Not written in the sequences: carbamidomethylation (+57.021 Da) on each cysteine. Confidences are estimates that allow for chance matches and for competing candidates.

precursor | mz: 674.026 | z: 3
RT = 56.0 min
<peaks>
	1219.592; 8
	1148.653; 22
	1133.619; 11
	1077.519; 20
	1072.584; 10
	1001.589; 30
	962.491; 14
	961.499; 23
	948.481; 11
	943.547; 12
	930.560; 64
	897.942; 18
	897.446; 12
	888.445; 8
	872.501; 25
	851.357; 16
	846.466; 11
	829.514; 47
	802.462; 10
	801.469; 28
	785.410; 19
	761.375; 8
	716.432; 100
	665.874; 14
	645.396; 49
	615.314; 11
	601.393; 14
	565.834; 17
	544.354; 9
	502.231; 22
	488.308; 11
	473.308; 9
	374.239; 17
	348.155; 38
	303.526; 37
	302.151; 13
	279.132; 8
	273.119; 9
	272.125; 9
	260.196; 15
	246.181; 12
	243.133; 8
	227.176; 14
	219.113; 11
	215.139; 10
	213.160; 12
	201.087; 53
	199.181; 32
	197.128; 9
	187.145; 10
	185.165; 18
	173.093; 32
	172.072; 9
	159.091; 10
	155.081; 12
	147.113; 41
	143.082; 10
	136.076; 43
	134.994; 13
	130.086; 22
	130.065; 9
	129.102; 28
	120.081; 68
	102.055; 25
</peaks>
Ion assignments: 147.113 = y1 +K, 246.181 = y2 +V, 488.308 = y4 +EL, 601.393 = y5 +I, 801.469 = y7 +EA, 872.501 = y8 +A, 943.547 = y9 +A, 1072.584 = y10 +E, 897.446 = y16(2+), 227.176 = b2 +LI, 785.410 = b7, 948.481 = b8 +Y, 1077.519 = b9 +E, 1219.592 = b11 +AA, 129.102 = y1-H2O, 130.086 = y1-NH3, 888.445 = y16-H2O(2+), 199.181 = a2, 272.125 = EAA internal, 102.055 = imm E, 136.076 = imm Y, 897.942 = y16(2+) 13C
Candidate: LIDRDATYEAAEAIELVK (very high)
Mods: none
Chemical formula: C89H146N22O31
Theoretical neutral mass: 2019.0524 Da
From protein: Large ribosomal subunit protein uL1 (rplA, A0ABT6T9A1)
Precursor neutral mass: 2019.056 Da

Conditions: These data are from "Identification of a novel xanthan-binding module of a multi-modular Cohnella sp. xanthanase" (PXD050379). The sample was sourced from Cohnella sp. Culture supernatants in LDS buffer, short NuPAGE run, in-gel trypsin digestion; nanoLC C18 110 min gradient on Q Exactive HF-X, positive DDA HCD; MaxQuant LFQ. Sample details: strain: 56 VKM B-36720; genome: JAZDQE000000000; material: culture supernatant (secretome); extract: in-gel tryptic digest. Cleaved with trypsin. The fragmentation method was HCD.